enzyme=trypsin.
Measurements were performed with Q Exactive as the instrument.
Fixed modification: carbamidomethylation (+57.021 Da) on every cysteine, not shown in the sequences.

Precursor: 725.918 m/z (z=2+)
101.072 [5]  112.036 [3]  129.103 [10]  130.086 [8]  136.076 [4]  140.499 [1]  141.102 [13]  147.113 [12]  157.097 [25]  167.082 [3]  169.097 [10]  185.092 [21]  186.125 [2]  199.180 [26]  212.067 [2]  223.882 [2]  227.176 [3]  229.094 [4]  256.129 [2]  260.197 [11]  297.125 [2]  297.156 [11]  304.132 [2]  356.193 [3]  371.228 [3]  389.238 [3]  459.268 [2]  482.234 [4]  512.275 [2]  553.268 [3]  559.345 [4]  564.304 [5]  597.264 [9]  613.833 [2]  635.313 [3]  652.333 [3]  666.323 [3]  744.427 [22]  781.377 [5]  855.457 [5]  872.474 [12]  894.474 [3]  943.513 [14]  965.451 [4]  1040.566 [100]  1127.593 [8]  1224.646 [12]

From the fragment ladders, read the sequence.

For the precursor at m/z 725.918 in charge state 2+, the neutral mass is 1449.821 Da.

Start at 19.018 (water plus a proton) and follow the y series from the C-terminus:
y1 147.113: +128.095 = K
y2 260.197: +113.084 = L/I
y3 389.238: +129.041 = E
y5 559.345: +170.107 = possibly A + V, or G + L/I (order not shown)
y7 744.427: +185.082 = possibly A + N, or G + Q (order not shown)
y8 872.474: +128.047 = Q
y9 943.513: +71.039 = A
y10 1040.566: +97.053 = P
y11 1127.593: +87.027 = S
y12 1224.646: +97.053 = P
From: last y ion; to: whole peptide (MH+); difference: 226.18 = a gap consistent with L/I + L/I

What the steps support is [226.18 Da]PSPAQ[185.082 Da][170.107 Da]ELK; they leave the rest open. Mass does not tell L from I, so L stands for either.

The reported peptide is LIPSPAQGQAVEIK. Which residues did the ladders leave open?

The gap of 226.18 is LI, calculated 226.168.
The gap of 185.082 is GQ, calculated 185.080.
The gap of 170.107 is AV, calculated 170.106.
Total: 1449.819 Da calculated, 1449.821 Da from the precursor.

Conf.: confident, 99%
Ions assigned: 101.07 is Q immonium, 129.10 is y1-H2O, 130.09 is y1-NH3, 141.10 is int(PA-CO), 147.11 is y1, 157.10 is int(PS-CO), 167.08 is int(PS-H2O), 169.10 is int(PA), 185.09 is int(PS), 199.18 is a2, 227.18 is b2, 256.13 is int(SPA), 260.20 is y2, 297.16 is int(PAQ), 356.19 is int(GQAV), 371.23 is y3-H2O, 389.24 is y3, 482.23 is int(PAQGQ), 512.28 is y10-NH3++, 553.27 is int(PAQGQA), 559.35 is y5, 564.30 is y11++, 744.43 is y7, 855.46 is y8-NH3, 872.47 is y8, 943.51 is y9, 1040.57 is y10, 1127.59 is y11, 1224.65 is y12